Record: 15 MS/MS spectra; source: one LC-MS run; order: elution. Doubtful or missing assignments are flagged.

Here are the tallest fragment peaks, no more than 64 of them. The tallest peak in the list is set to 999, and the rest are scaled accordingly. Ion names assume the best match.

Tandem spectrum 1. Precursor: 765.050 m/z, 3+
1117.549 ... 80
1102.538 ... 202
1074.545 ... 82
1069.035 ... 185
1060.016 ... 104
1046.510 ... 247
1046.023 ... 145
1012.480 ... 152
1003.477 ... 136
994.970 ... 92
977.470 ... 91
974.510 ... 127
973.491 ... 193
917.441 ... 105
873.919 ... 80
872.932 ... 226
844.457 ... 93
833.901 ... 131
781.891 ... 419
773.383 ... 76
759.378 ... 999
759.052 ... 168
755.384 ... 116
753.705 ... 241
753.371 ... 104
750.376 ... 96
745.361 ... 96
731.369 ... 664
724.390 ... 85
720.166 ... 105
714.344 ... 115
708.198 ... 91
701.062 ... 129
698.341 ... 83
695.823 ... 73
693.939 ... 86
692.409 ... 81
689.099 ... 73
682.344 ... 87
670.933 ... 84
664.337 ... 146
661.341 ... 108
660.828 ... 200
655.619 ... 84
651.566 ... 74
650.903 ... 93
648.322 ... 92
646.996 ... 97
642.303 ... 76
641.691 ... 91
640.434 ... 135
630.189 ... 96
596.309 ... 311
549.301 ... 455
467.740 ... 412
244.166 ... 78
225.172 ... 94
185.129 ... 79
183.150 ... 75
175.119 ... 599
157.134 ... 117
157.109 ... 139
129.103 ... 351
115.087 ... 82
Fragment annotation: 157.109 y1-H2O | 157.134 int LA-CO | 175.119 y1 | 185.129 int LA | 467.740 y8++ | 549.301 y5 | 596.309 y10++ | 660.828 y11++ | 664.337 y6 | 714.344 b7-NH3 | 731.369 b7 | 759.052 prec-H2O+++ | 759.378 prec-NH3+++ | 773.383 y13-NH3++ | 781.891 y13++ | 844.457 b8 | 872.932 b15++ | 873.919 y15-H2O++ | 917.441 y8-NH3 | 973.491 b9 | 994.970 b18-NH3++ | 1003.477 b18++ | 1012.480 y18++ | 1060.016 b19++ | 1069.035 y19++ | 1074.545 a10 | 1102.538 b10
What it could be:
1. RLASTSDIEEKENRDSSSLR (confidence 99%)
Bonds covered: 11 of 19
Precursor neutral mass: 2292.128 Da

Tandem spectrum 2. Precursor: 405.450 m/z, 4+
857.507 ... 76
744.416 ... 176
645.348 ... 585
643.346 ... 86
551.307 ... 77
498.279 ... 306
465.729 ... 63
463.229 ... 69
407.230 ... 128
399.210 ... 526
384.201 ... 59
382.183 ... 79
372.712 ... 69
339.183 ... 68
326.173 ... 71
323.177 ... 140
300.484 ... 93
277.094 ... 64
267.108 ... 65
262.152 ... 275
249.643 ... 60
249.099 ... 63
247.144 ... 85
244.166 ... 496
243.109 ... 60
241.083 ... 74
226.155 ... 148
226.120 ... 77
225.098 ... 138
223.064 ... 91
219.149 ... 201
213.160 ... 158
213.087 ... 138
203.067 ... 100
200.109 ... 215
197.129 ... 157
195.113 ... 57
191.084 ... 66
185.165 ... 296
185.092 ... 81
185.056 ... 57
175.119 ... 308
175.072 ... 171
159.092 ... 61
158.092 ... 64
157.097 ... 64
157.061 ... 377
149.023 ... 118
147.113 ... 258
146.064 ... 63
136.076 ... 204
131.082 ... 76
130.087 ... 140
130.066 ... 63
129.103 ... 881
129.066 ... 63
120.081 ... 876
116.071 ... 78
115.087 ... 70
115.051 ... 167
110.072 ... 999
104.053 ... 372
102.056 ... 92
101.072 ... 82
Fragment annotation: 104.053 imm. M | 110.072 imm. H | 129.103 y1-H2O | 130.087 y1-NH3 | 136.076 imm. Y | 147.113 y1 | 191.084 a2 | 226.155 y2-H2O | 244.166 y2 | 407.230 y3 | 551.307 y9++ | 643.346 y11++
What it could be:
1. MSDPSHTTNKLYPK (confidence 90%)
Bonds covered: 5 of 13
Precursor neutral mass: 1617.771 Da

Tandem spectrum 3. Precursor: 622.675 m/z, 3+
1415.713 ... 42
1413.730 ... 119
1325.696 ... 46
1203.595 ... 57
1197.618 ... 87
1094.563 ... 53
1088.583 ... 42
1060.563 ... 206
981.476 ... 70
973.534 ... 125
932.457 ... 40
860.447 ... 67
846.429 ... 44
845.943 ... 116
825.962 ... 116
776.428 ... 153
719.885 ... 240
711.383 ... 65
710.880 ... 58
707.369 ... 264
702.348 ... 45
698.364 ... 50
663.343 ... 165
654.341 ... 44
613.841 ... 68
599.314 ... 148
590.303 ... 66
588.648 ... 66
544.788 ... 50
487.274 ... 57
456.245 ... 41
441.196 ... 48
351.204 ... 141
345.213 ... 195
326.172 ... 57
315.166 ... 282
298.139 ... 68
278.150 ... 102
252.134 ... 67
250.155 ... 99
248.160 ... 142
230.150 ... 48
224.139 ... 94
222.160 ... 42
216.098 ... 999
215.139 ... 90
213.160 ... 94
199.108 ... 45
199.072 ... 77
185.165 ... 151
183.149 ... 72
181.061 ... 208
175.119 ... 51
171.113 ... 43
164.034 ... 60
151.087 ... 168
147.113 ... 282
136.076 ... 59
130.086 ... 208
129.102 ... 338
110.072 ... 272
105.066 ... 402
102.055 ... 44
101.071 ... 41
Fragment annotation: 101.071 imm. Q | 102.055 imm. E | 110.072 imm. H | 129.102 y1-H2O | 130.086 y1-NH3 | 147.113 y1 | 171.113 int LG | 185.165 int VI-CO | 199.072 b2-NH3 | 199.108 int PT | 213.160 int VI | 215.139 int IT | 216.098 b2 | 230.150 y2-H2O | 248.160 y2 | 298.139 b3-NH3 | 315.166 b3 | 345.213 y3 | 456.245 y4-H2O | 487.274 y8++ | 590.303 y10-H2O++ | 599.314 y10++ | 654.341 y12-H2O++ | 663.343 y12++ | 710.880 y13-H2O++ | 711.383 y13-H2O++ iso1 | 719.885 y13++ | 776.428 y14++ | 825.962 y15++ | 860.447 y7 | 973.534 y8 | 1060.563 y9 | 1197.618 y10
What it could be:
1. SQVILGAHSITREEPTK (confidence 99%)
Bonds covered: 11 of 16
Precursor neutral mass: 1865.003 Da

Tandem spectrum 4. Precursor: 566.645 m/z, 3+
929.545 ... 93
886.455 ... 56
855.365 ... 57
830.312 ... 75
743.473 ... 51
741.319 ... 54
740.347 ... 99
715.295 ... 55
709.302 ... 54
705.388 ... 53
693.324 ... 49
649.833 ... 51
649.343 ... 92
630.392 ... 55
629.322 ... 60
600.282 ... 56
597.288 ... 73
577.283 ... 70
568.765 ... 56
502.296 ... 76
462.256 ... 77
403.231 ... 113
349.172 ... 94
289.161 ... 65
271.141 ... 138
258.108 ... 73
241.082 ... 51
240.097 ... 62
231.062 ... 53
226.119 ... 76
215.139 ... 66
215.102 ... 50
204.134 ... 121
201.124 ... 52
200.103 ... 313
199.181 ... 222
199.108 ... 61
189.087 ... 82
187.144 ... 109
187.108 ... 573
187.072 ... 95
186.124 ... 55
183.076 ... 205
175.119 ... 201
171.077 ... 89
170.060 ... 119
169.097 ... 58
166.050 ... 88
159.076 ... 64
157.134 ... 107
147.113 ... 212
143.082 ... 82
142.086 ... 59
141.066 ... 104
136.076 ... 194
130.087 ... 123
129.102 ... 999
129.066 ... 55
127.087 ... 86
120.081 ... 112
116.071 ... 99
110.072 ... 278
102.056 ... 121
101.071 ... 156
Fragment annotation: 101.071 imm. Q | 102.056 imm. E | 129.102 y1-H2O | 130.087 y1-NH3 | 147.113 y1 | 183.076 b2-NH3 | 186.124 y2-H2O | 187.108 y2-NH3 | 200.103 b2 | 204.134 y2 | 271.141 b3 | 403.231 y4 | 502.296 y5 | 630.392 y6 | 649.343 y12-NH3++ | 705.388 y13-H2O++ | 743.473 y7 | 929.545 y9
What it could be:
1. AQALQEQGELKVAQGK (confidence 99%)
Bonds covered: 9 of 15
Precursor neutral mass: 1696.913 Da

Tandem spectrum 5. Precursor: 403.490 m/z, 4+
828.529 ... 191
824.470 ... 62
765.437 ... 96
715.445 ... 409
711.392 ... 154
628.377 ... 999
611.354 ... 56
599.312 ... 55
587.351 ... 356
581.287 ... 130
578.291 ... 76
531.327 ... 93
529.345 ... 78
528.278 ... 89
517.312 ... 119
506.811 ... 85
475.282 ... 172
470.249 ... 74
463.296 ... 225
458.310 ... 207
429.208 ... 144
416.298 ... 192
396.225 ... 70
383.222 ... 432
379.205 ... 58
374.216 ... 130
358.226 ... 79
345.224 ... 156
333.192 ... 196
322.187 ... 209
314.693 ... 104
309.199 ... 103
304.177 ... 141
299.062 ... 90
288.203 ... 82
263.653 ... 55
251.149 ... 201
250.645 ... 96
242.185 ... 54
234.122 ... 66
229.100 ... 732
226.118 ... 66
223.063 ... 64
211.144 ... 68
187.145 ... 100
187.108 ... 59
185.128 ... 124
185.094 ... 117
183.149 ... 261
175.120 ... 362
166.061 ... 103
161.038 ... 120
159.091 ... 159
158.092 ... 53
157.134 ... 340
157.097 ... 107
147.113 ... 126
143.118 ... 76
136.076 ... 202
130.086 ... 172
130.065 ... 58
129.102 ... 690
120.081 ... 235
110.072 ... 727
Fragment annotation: 158.092 a2 | 175.120 y1 | 288.203 y2 | 309.199 y8+++ | 345.224 y3 | 358.226 y6++ | 429.208 b4 | 458.310 y4 | 463.296 y8++ | 506.811 y9++ | 528.278 b5 | 587.351 y5 | 599.312 b6 | 715.445 y6 | 828.529 y7
What it could be:
1. ANKDVASPLKELGLR (confidence 90%)
Bonds covered: 11 of 14
Precursor neutral mass: 1609.931 Da

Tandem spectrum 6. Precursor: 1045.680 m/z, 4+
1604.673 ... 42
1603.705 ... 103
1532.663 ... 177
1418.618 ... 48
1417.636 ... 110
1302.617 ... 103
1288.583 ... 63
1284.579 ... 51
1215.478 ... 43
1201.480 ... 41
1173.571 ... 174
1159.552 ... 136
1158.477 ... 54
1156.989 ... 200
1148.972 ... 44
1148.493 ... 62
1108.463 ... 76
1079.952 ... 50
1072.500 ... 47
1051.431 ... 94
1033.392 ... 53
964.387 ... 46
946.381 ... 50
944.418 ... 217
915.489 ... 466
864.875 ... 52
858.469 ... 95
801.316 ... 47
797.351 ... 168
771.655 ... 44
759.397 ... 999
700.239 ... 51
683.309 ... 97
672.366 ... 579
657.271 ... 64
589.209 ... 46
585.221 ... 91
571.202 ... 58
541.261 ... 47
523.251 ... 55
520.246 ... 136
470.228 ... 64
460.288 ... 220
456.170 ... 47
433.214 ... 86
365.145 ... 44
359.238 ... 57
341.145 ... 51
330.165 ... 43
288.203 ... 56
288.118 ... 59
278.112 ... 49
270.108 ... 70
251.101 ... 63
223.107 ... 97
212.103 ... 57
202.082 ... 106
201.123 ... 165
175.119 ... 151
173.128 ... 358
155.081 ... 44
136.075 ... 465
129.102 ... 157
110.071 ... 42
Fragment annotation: 110.071 imm. H | 136.075 imm. Y | 175.119 y1 | 202.082 int GGS | 212.103 int PGG | 365.145 int SYN | 433.214 y5 | 520.246 y6 | 657.271 b6 | 683.309 y7 | 771.655 y23+++ | 797.351 y8 | 801.316 b8 | 864.875 y15++ | 944.418 y9 | 946.381 b9-H2O | 964.387 b9 | 1079.952 y21++ | 1108.463 y22++ | 1156.989 y23++ | 1159.552 y11 | 1288.583 y12
What it could be:
1. GYNHGQGSYSYSN(deam)SYNSPGGGGGSDYNYESKFNYSGSGGR (confidence 35%)
2. GYNHGQGSYSYSNSYN(deam)SPGGGGGSDYNYESKFNYSGSGGR (confidence 30%)
3. GYNHGQGSYSYSNSYNSPGGGGGSDYNYESKFNYSGSGGR via the M+1 peak (confidence 25%)
Precursor neutral mass: 4178.691 Da

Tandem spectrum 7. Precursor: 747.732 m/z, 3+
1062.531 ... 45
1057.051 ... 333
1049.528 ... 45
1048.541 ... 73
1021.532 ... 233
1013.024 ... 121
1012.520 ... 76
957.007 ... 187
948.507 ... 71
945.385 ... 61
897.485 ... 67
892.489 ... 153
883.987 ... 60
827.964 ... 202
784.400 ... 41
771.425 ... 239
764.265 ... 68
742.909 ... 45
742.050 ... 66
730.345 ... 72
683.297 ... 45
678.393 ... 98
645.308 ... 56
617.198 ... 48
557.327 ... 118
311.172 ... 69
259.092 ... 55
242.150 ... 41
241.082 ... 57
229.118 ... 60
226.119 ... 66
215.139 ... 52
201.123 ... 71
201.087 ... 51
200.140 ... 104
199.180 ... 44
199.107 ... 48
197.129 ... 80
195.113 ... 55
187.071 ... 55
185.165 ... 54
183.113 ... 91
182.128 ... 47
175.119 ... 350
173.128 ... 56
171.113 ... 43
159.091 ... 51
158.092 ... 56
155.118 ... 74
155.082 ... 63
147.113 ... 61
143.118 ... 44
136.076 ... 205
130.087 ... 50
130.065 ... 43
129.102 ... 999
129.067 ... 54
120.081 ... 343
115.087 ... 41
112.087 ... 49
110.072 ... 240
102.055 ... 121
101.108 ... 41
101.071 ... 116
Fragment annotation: 101.108 a1 | 102.055 imm. E | 112.087 imm. R-NH3 | 143.118 int LG-CO | 158.092 y1-NH3 | 171.113 int LG | 175.119 y1 | 182.128 b2-H2O | 183.113 b2-NH3 | 187.071 int GE | 200.140 b2 | 201.087 int AE | 241.082 int EE-H2O | 259.092 int EE | 311.172 b3-H2O | 557.327 y9++ | 678.393 y11++ | 742.050 prec-NH3+++ | 742.909 y12++ | 771.425 y13++ | 784.400 y6-NH3 | 827.964 y14++ | 892.489 y15++ | 897.485 y7-NH3 | 948.507 y16-NH3++ | 957.007 y16++ | 1012.520 y17-H2O++ | 1013.024 y17-NH3++ | 1021.532 y17++ | 1048.541 y18-NH3++ | 1057.051 y18++
What it could be:
1. KAEEELGELEAKLNENLRR (confidence 99%)
Bonds covered: 10 of 18
Precursor neutral mass: 2240.174 Da

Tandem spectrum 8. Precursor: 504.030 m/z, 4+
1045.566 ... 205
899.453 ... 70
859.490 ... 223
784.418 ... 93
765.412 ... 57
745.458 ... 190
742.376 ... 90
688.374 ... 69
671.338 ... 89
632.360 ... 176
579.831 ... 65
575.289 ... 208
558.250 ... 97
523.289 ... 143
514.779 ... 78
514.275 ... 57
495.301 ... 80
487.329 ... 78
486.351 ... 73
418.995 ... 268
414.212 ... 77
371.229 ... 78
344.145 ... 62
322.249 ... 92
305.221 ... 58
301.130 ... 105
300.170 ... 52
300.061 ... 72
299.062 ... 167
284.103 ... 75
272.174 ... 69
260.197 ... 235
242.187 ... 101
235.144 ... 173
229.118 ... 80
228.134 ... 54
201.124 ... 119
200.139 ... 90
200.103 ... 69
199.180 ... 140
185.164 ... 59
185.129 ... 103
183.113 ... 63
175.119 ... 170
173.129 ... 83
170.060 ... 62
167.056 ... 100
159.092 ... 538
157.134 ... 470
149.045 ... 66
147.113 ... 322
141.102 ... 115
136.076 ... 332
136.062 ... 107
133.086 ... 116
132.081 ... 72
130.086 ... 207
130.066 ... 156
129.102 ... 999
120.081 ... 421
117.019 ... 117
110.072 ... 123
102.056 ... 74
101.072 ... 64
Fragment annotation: 101.072 imm. Q | 102.056 imm. E | 129.102 y1-H2O | 130.086 y1-NH3 | 147.113 y1 | 157.134 a2 | 159.092 imm. W | 185.129 b2 | 242.187 y2-H2O | 260.197 y2 | 344.145 int N(deam)DL | 371.229 y3-H2O | 414.212 int IWN | 495.301 b5-NH3 | 514.779 y8-NH3++ | 523.289 y8++ | 579.831 y9++ | 632.360 y5 | 742.376 b7 | 745.458 y6 | 859.490 y7 | 1045.566 y8
What it could be:
1. ALKAQN(deam)DLIWNIKDELK (confidence 55%)
2. ALKAQ(deam)NDLIWNIKDELK (confidence 45%)
Precursor neutral mass: 2012.091 Da

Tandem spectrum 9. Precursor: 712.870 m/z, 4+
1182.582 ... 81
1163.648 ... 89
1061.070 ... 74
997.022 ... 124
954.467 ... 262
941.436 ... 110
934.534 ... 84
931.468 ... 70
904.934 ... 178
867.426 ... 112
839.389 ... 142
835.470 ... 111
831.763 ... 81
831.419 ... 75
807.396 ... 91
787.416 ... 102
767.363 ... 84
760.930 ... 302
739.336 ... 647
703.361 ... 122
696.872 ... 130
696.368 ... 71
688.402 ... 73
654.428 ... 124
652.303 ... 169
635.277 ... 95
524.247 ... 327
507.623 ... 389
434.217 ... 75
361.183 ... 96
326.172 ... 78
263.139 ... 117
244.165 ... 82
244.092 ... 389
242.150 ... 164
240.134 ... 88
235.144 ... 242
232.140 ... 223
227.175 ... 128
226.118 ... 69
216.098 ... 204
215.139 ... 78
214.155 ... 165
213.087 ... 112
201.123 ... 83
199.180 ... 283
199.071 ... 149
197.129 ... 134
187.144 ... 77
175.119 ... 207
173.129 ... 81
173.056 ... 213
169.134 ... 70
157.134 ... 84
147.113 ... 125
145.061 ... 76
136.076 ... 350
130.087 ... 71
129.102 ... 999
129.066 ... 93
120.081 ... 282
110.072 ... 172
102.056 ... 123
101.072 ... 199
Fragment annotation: 101.072 imm. Q | 102.056 imm. E | 129.066 int GA | 136.076 imm. Y | 145.061 a2 | 173.056 b2 | 175.119 y1 | 187.144 int IT-CO | 197.129 int IT-H2O | 215.139 int IT | 216.098 a3 | 232.140 y2 | 242.150 int GAL | 244.092 b3 | 361.183 y3 | 434.217 y7++ | 507.623 y13+++ | 524.247 y4 | 635.277 y5-NH3 | 652.303 y5 | 739.336 y6 | 760.930 y13++ | 839.389 b8-NH3 | 867.426 y7 | 997.022 y17++ | 1061.070 y18++
What it could be:
1. N(deam)GALDQQKDELDVRITALKSQYEGR (confidence 99%)
Bonds covered: 12 of 24
Precursor neutral mass: 2847.451 Da

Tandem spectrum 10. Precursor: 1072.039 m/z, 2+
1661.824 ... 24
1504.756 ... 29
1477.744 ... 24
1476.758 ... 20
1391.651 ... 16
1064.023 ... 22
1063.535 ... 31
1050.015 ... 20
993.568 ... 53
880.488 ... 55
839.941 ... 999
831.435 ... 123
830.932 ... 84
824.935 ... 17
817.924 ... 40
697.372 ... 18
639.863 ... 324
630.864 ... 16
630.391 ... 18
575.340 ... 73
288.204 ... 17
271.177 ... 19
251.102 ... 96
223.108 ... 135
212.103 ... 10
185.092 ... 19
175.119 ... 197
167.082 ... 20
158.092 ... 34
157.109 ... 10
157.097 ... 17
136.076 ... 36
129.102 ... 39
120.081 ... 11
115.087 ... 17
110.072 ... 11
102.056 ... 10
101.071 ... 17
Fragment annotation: 101.071 imm. Q | 102.056 imm. E | 136.076 imm. Y | 157.097 int PS-CO | 157.109 y1-H2O | 158.092 y1-NH3 | 167.082 int PS-H2O | 175.119 y1 | 185.092 int PS | 223.108 a2 | 251.102 b2 | 271.177 y2-NH3 | 288.204 y2 | 575.340 y9++ | 630.391 y5 | 630.864 y10-H2O++ | 639.863 y10++ | 697.372 y11++ | 830.932 y14-H2O++ | 831.435 y14-NH3++ | 839.941 y14++ | 880.488 y7 | 993.568 y8 | 1063.535 prec-NH3++ | 1476.758 y12-H2O | 1477.744 y12-NH3 | 1661.824 y14-NH3
What it could be:
1. SYVDPSTDERLSYTQLLR (confidence 99%)
Bonds covered: 10 of 17
Precursor neutral mass: 2142.063 Da

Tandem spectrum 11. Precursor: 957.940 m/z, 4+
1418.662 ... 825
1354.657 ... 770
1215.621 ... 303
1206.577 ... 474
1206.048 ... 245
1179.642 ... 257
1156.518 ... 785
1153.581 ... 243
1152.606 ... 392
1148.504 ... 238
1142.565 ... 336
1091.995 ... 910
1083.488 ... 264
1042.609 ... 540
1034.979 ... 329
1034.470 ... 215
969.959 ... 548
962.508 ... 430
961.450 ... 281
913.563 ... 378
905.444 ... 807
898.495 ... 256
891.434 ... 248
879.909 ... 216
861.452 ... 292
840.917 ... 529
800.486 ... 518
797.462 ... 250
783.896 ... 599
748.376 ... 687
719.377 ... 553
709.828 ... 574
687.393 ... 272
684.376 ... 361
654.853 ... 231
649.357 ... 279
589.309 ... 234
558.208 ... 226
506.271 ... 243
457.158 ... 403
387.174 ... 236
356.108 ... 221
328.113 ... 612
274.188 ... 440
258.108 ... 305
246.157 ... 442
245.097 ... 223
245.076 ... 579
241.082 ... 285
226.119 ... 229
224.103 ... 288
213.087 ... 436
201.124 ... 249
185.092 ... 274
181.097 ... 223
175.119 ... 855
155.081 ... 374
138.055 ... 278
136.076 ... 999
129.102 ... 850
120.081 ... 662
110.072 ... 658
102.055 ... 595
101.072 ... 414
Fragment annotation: 101.072 imm. Q | 102.055 imm. E | 110.072 imm. H | 120.081 imm. F | 175.119 y1 | 185.092 int PD-CO | 213.087 int PD | 245.076 int ED | 246.157 y2 | 328.113 int PDD | 457.158 int PDDE | 506.271 y4 | 558.208 int PDDET | 654.853 b11++ | 684.376 y6-CH4SO | 687.393 b6 | 709.828 y12++ | 719.377 b12++ | 748.376 y6 | 783.896 b13++ | 797.462 y7-CH4SO | 800.486 b7 | 840.917 b14++ | 861.452 y7 | 905.444 b15++ | 913.563 b8 | 961.450 b16-NH3++ | 962.508 y8 | 969.959 b16++ | 1034.470 b17++ | 1034.979 b17++ iso1 | 1042.609 b9 | 1083.488 b18-NH3++ | 1091.995 b18++ | 1156.518 b19++ | 1179.642 b10 | 1206.048 b20++ | 1206.577 y10 | 1354.657 y12-CH4SO | 1418.662 y12
What it could be:
1. RAFLQAILEHEEENEEEDEVPDDETLNQM(ox)IAR (confidence 99%)
Bonds covered: 22 of 31
Precursor neutral mass: 3827.731 Da

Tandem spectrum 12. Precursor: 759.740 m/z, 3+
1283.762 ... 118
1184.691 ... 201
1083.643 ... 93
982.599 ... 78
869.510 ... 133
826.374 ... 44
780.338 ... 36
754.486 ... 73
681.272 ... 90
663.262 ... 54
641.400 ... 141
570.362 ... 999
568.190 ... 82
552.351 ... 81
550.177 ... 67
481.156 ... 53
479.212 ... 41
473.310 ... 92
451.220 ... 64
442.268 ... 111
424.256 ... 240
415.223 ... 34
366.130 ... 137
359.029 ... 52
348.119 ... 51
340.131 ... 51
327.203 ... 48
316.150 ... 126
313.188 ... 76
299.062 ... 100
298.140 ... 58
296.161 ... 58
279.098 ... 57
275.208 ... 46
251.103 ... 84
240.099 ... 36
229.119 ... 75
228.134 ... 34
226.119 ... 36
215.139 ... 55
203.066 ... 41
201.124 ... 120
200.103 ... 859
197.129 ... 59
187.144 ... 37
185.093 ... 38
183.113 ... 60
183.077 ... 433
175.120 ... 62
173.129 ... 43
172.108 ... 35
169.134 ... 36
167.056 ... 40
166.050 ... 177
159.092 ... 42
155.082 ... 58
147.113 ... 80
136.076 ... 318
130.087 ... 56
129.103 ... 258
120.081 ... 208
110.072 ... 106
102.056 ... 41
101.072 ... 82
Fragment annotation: 101.072 imm. Q | 129.103 y1-H2O | 130.087 y1-NH3 | 136.076 imm. Y | 147.113 y1 | 172.108 a2 | 173.129 int LS-CO | 183.077 b2-NH3 | 183.113 int LS-H2O | 187.144 int TL-CO | 197.129 int TL-H2O | 200.103 b2 | 201.124 int LS | 203.066 int SD | 215.139 int TL | 229.119 int DI | 251.103 int YS | 275.208 y2 | 279.098 int DY | 296.161 b3-NH3 | 298.140 int LSD-H2O | 313.188 b3 | 316.150 int LSD | 327.203 int PTK | 348.119 int SDY-H2O | 366.130 int SDY | 415.223 int SDIV | 424.256 int PPTK | 473.310 y4 | 479.212 int LSDY | 481.156 int DYSD | 552.351 y5-H2O | 570.362 y5 | 641.400 y6 | 754.486 y7 | 869.510 y8 | 982.599 y9 | 1083.643 y10 | 1184.691 y11 | 1283.762 y12
What it could be:
1. AQLSDYSDIVTTLDLAPPTKK via the M+1 peak (confidence 90%)
Bonds covered: 13 of 20
Precursor neutral mass: 2276.198 Da (M+1 peak)

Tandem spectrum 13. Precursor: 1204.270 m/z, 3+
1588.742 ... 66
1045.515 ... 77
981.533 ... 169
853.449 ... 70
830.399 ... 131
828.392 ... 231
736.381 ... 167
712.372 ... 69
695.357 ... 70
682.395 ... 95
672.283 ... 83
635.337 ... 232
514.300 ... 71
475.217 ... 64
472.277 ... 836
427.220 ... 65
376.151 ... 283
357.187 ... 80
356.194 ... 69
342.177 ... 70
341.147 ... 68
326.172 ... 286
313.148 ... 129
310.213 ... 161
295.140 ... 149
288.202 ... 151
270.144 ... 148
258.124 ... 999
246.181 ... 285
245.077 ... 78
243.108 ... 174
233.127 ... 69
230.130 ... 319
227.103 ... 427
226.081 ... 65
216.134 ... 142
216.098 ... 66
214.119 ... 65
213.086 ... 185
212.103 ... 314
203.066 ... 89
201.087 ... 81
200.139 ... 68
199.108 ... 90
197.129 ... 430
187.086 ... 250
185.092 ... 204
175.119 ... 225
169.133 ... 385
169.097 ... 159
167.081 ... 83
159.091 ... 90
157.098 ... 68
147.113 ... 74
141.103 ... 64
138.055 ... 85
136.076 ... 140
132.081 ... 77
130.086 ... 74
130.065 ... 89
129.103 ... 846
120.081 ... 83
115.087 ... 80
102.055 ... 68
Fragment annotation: 102.055 imm. E | 129.103 y1-H2O | 130.086 y1-NH3 | 136.076 imm. Y | 147.113 y1 | 159.091 imm. W | 230.130 a2 | 246.181 y2 | 258.124 b2 | 326.172 int PEV | 342.177 int VNQ | 356.194 int NQL | 357.187 b3 | 376.151 int PYD | 472.277 y4 | 475.217 int PYDV | 635.337 y5 | 695.357 b6-NH3 | 712.372 b6 | 736.381 y6
What it could be:
1. AWVNQLETQTGEASKLPYDVTTEQALTYPEVK via the M+1 peak (confidence 85%)
Bonds covered: 8 of 31
Precursor neutral mass: 3609.788 Da (M+1 peak)

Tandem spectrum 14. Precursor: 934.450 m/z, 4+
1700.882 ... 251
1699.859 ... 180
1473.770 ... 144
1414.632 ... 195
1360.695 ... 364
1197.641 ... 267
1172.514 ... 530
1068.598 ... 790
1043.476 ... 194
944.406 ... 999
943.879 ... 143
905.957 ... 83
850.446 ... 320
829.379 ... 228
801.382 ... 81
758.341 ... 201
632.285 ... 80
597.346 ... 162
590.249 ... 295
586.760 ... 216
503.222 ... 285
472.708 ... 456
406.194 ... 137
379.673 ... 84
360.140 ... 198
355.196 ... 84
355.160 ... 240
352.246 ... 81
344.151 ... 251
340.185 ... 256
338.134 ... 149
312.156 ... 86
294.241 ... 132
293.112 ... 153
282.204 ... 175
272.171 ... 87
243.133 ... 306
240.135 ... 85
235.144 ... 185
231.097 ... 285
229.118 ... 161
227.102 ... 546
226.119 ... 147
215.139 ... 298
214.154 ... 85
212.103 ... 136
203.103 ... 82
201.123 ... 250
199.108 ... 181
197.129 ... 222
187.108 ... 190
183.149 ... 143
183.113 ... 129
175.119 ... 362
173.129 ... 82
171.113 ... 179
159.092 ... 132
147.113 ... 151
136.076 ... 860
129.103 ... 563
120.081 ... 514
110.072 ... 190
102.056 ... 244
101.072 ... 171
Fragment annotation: 102.056 imm. E | 120.081 imm. F | 136.076 imm. Y | 173.129 int VT-CO | 175.119 y1 | 183.113 int VT-H2O | 199.108 int EP-CO | 201.123 int VT | 203.103 int TE-CO | 212.103 int PN | 215.139 int EI-CO | 227.102 int EP | 229.118 int VE | 231.097 int TE | 240.135 int PAA | 243.133 int EI | 293.112 int EY | 340.185 int PEI | 344.151 b7++ | 355.160 int PAAD | 360.140 int TEE | 379.673 b8++ | 406.194 b9-H2O++ | 472.708 b10++ | 503.222 b5 | 586.760 b12++ | 590.249 b6 | 597.346 y4 | 758.341 b8 | 801.382 a9 | 829.379 b9 | 850.446 y13++ | 905.957 y14-H2O++ | 944.406 b10 | 1043.476 b11 | 1068.598 y8 | 1172.514 b12 | 1197.641 y9 | 1360.695 y10 | 1414.632 b14 | 1473.770 y11 | 1699.859 y13
What it could be:
1. SRGSDSPAADVEIEYVTEEPEIYEPNFIFFKR (confidence 99%)
Bonds covered: 16 of 31
Precursor neutral mass: 3733.771 Da

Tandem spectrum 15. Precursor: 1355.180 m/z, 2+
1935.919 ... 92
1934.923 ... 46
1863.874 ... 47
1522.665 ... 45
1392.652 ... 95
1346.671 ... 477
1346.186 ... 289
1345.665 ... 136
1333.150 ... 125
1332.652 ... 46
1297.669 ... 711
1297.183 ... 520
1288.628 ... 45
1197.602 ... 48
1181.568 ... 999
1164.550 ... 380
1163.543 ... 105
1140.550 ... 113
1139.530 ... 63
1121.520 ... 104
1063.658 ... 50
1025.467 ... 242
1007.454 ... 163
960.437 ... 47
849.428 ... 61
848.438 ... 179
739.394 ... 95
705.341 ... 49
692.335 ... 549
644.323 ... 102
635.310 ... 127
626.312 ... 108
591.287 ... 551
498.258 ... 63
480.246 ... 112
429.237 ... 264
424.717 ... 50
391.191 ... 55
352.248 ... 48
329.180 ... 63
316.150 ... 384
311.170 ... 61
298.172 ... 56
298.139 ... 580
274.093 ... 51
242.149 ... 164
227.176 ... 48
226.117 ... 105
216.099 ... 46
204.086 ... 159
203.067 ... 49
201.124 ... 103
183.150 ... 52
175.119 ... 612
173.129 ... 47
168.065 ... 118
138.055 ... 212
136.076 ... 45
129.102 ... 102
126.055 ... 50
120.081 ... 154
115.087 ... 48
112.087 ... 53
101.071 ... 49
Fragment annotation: 101.071 imm. Q | 112.087 imm. R-NH3 | 120.081 imm. F | 173.129 int SL-CO | 175.119 y1 | 201.124 int SL | 203.067 b2 | 216.099 int QS | 227.176 int LI | 242.149 int IQ | 298.139 b3-H2O | 311.170 int IQS-H2O | 316.150 b3 | 329.180 int IQS | 391.191 y3 | 429.237 b4 | 626.312 b6-H2O | 635.310 y5 | 644.323 b6 | 692.335 y6 | 705.341 y12++ | 739.394 b7-H2O | 848.438 y7 | 1140.550 y20++ | 1163.543 y10-H2O | 1164.550 y10-NH3 | 1181.568 y10 | 1297.183 y23++ | 1345.665 prec-H2O++ | 1392.652 y12-NH3 | 1863.874 y16-NH3 | 1934.923 y17-NH3 | 1935.919 y17-NH3 iso1
What it could be:
1. DSLIQSLATQLELDGFERGPFSER via the M+1 peak (confidence 85%)
Bonds covered: 12 of 23
Precursor neutral mass: 2708.345 Da (M+1 peak)

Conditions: Species sampled: Homo sapiens. Experimental condition: material: peripheral blood mononuclear cells; treatment: inflammatory stimulation plus dexamethasone; extract: nuclear proteins; method: Q Exactive LC-MS/MS. The enzyme used for digestion was trypsin. Fragmentation = HCD.